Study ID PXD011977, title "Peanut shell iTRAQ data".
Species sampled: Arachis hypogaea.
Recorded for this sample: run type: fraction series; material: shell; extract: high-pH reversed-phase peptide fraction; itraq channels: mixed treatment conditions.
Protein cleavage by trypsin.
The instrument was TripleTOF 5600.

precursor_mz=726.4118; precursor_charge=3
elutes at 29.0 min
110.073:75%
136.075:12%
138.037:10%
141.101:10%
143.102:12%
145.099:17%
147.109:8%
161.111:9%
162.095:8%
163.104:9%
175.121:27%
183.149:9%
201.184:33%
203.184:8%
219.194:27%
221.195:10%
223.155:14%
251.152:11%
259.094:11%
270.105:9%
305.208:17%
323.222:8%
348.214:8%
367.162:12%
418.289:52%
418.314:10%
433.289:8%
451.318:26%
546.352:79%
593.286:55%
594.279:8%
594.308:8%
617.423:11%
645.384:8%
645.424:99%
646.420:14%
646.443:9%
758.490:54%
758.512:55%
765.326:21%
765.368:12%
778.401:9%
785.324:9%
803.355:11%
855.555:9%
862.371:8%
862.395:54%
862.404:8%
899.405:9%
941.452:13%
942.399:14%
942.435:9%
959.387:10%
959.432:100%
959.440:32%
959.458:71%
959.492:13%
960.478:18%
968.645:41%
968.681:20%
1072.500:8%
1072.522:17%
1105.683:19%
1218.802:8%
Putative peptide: (+304.21)-IQVIPLHLPPGDTSTER [99%]
Modifications: an iTRAQ 8-plex tag on the N-terminus | Elemental formula: C90[13C]7H161N26[15N]O29 | Calculated mass: 2176.2159 Da | Precursor neutral mass: 2176.214 Da | Order not fixed by the main ion series: G11-D12, T13-E16
Peak labels: 175.121 is y1 +R; 593.286 is y5; 765.326 is y7 +GD; 862.395 is y8 +P; 959.440 is y9 +P; 1072.522 is y10 +L; 418.289 is b1 +(+304.21)-I; 546.352 is b2 +Q; 645.424 is b3 +V; 758.512 is b4 +I; 855.555 is b5 +P; 968.645 is b6 +L; 1105.683 is b7 +H; 1218.802 is b8 +L; 942.399 is y9-NH3; 617.423 is a3; 223.155 is int(LH-CO); 251.152 is int(LH); 270.105 is int(PGD); 367.162 is int(PPGD); 110.073 is imm(H)